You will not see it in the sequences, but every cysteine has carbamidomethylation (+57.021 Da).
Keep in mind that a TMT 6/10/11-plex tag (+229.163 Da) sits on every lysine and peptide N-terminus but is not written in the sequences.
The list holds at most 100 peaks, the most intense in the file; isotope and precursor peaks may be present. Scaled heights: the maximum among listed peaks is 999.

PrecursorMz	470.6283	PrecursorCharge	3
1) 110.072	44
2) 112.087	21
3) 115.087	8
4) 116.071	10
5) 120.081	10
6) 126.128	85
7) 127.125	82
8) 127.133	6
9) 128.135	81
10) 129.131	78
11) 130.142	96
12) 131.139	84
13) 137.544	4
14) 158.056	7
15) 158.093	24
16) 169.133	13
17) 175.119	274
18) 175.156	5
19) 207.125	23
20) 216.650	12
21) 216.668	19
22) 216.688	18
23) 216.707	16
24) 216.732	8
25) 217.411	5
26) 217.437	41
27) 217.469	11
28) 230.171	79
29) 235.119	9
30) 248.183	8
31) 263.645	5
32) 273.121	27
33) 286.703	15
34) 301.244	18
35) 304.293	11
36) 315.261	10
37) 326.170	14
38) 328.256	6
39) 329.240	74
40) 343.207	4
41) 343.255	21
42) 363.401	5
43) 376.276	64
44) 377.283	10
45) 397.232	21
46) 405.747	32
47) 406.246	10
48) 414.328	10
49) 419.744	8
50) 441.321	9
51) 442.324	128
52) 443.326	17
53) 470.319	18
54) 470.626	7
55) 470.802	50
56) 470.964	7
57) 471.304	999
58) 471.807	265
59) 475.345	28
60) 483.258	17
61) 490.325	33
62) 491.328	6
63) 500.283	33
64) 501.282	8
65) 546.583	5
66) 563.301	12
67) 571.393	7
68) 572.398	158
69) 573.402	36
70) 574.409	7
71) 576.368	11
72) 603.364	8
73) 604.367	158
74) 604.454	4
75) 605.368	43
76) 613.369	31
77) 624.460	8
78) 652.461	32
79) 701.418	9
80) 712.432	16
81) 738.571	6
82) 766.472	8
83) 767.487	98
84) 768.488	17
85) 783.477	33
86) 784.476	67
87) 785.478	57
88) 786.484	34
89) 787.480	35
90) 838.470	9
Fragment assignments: y3 (572.40); b3 (604.37); reporter (130.14); reporter (126.13); reporter (131.14); reporter (127.13); reporter (128.14); whole tag (230.17); reporter (129.13); y1 (376.28); imm H (110.07); b3 iso1 (605.37); y3 iso1 (573.40); b2 (490.33); y2 (475.35); b1 (343.26); y3 2+ (286.70); a3 (576.37); imm F (120.08); a1 (315.26); b4 (701.42); b5 2+ (419.74); prec 3+ iso1 (470.96); y3 iso2 (574.41); prec 3+ (470.63); b2 iso1 (491.33); reporter (127.13)
Sequence: IFNPHPVK 0.99
Formula: C62[13C]8H110N14[15N]2O14; Calculated mass: 1408.8597 Da; Error: +2.4 ppm; Share of listed intensity explained: 31%; Backbone bonds with an ion: 7 of 7; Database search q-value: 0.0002; Observed mass: 1408.863 Da; Order not shown by the fragments: none

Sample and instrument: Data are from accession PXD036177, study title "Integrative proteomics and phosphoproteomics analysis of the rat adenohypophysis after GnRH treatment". Sample from Rattus norvegicus. Experimental condition: material: adenohypophysis; multiplexed conditions: negative control and GnRH (gonadorelin) treated. Digestion: trypsin. Spectra from Q Exactive HF, fragmentation method HCD.